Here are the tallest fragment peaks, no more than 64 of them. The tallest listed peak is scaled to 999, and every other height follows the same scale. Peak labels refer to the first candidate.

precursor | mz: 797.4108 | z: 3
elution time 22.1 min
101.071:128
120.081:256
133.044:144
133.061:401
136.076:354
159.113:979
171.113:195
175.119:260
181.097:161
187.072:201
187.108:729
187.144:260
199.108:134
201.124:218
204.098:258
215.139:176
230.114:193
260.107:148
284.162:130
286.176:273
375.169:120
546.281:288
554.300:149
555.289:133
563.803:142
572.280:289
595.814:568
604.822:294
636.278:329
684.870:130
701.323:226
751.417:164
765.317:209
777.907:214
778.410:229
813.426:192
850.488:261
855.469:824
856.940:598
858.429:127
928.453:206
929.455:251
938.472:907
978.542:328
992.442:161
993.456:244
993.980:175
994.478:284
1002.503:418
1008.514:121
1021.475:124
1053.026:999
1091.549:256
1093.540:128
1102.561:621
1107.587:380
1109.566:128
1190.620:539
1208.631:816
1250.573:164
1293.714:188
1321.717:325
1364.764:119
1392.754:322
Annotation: y1 = 175.119 | y8 = 855.469 | y10(2+) = 563.803 | y12(2+) = 684.870 | y13(2+) = 777.907 | y14(2+) = 813.426 | y15(2+) = 856.940 | y16(2+) = 938.472 | y17(2+) = 1002.503 | y18(2+) = 1053.026 | y19(2+) = 1102.561 | b2 = 187.108 | b3 = 286.176 | y10-17 = 1109.566 | y10-17(2+) = 555.289 | y17-17(2+) = 993.980 | a2 = 159.113 | internal VT = 201.124 | internal TQ = 230.114 | internal SPV = 284.162 | imm. Q = 101.071 | imm. Y = 136.076 | y13(2+) isotope = 778.410 | y17-17(2+) isotope = 994.478
Possible sequences:
1. SVVTQYSAWLERDPATQSPVR - very strong, 99%
PTMs: none; Share of listed intensity explained: 48%; Cleavages seen: 11 of 20; Protein: Outer membrane lipoprotein Slp, putative (VC_1987, Q9KQL1); Protein's organism: Vibrio cholerae; Stretches of unproven order: S1-V2, L10-E11, R12-D13, P14-V20
Probably mixed in: TLC[Carbamidomethyl]VVQEGFPTYGGLEGGAM[Oxidation]ER (3+), giving b2 = 215.139 | b3 = 375.169 | y6 = 636.278 | y7 = 765.317 | y10 = 992.442

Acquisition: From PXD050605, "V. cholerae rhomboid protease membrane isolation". Sample source (organism): Vibrio cholerae O1 biovar El Tor str. N16961. Membrane fractions of Vibrio cholerae wild type, a glpG deletion mutant and an rssP insertion mutant were compared by label-free proteomics. The aim was to find proteins that need the rhomboid proteases GlpG or RssP for membrane localization. Sample conditions: strain: N16961; material: membrane fraction; fraction: gel band 10. Digestion protease: trypsin. Instrument for these spectra: Orbitrap Fusion Lumos.